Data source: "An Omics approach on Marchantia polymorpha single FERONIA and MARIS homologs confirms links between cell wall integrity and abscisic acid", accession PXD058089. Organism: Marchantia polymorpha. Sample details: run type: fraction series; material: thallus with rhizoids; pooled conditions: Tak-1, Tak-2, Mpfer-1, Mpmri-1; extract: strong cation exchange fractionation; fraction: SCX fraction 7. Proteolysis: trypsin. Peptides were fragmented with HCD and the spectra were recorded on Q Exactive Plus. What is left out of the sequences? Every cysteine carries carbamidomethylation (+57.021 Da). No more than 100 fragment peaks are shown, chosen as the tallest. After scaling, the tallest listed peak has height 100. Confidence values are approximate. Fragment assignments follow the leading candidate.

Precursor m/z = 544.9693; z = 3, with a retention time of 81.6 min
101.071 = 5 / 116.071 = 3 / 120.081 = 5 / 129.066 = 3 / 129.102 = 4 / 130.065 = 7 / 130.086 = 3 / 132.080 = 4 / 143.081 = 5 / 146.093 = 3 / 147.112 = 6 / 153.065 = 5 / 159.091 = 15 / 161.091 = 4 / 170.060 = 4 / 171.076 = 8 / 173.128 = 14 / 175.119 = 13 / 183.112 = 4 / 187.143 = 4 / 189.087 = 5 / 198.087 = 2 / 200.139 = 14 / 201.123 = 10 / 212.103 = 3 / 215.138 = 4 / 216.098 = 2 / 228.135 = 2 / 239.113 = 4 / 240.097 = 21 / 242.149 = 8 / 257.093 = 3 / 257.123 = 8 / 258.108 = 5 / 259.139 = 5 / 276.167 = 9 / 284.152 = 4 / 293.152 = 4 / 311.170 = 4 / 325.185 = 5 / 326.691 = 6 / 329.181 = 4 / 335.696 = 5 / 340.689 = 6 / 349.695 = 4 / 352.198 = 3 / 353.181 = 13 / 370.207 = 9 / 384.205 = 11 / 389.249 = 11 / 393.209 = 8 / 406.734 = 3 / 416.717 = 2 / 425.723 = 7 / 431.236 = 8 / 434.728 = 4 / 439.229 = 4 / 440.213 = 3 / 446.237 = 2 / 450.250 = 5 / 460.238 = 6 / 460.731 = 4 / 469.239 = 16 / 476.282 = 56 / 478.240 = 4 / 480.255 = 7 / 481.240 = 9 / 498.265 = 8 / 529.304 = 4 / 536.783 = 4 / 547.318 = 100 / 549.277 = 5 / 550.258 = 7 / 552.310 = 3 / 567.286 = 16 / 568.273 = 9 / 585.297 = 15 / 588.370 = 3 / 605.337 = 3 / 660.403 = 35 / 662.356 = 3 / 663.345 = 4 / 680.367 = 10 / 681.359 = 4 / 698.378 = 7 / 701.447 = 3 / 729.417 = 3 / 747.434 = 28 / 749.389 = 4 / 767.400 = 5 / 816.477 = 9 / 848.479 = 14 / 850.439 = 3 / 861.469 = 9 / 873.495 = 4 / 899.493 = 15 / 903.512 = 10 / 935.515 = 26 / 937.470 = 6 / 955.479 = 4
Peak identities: 175.12: y1, 276.17: y2, 389.25: y3, 476.28: y4, 547.32: y5, 660.40: y6, 747.43: y7, 848.48: y8, 935.52: y9, 257.12: b2, 370.21: b3, 498.27: b4, 585.30: b5, 698.38: b6, 259.14: y2-NH3, 529.30: y5-H2O, 729.42: y7-H2O, 239.11: b2-H2O, 240.10: b2-NH3, 352.20: b3-H2O, 353.18: b3-NH3, 480.26: b4-H2O, 481.24: b4-NH3, 567.29: b5-H2O, 568.27: b5-NH3, 680.37: b6-H2O, 681.36: b6-NH3, 767.40: b7-H2O, 955.48: b9-H2O, 101.07: a1, 161.09: internal-ST-CO, 171.08: internal-ST-H2O, 173.13: internal-SI-CO, 183.11: internal-SI-H2O, 187.14: internal-LT-CO, 189.09: internal-ST, 198.09: internal-QS-H2O, 201.12: internal-SI, 215.14: internal-LT, 216.10: internal-QS, 242.15: internal-QL, 311.17: internal-LQS-H2O, 329.18: internal-LQS
Assignment: QQLQSISTSLASLTR
Conf.: firm
Molecular formula: C68H121N21O25
Explained intensity: 64%
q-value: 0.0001
Neutral mass: 1631.886 Da